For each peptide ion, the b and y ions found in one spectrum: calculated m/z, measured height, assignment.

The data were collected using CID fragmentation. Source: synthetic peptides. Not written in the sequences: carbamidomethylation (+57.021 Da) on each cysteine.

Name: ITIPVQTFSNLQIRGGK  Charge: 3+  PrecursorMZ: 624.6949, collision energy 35
209.132 1 y4²⁺
215.139 23 b2
261.156 1 y3
328.223 6 b3
329.703 2 y6²⁺
386.245 1 y7²⁺
417.257 1 y4
425.276 4 b4
443.267 1 y8²⁺
486.783 3 y9²⁺
524.344 2 b5
530.341 2 y5
560.317 4 y10²⁺
610.841 9 y11²⁺
652.403 3 b6
658.399 2 y6
674.870 6 y12²⁺
724.404 14 y13²⁺
753.451 1 b7
771.484 1 y7
772.931 999 y14²⁺
806.464 2 b14²⁺
829.473 377 y15²⁺
863.486 1 b16²⁺
879.997 95 y16²⁺
885.526 51 y8
900.519 1 b8
972.559 1 y9
987.551 1 b9
1101.594 1 b10
1119.627 1 y10
1220.675 1 y11
1348.733 1 y12
1447.802 1 y13
1455.821 1 b13

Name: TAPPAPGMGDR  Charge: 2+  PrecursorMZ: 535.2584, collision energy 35
173.092 3 b2
175.119 1 y1
268.118 1 y5²⁺
270.145 13 b3
290.146 1 y2
347.167 1 y3
352.163 1 y7²⁺
367.198 1 b4
438.235 7 b5
449.216 999 y9²⁺
478.208 2 y4
535.229 1 y5
535.287 1 b6
632.282 9 y6
703.319 1 y7
723.349 2 b8
780.371 1 b9
800.372 17 y8
895.398 1 b10
897.425 14 y9
968.462 1 y10

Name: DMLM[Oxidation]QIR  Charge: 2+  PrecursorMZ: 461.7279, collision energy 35
175.119 236 y1
247.075 443 b2
282.152 10 y4²⁺
288.203 171 y2
338.694 794 y5²⁺
360.159 220 b3
404.214 109 y6²⁺
416.262 357 y3
507.194 190 b4
563.297 765 y4
635.253 79 b5
676.381 999 y5
748.337 283 b6
807.422 2 y6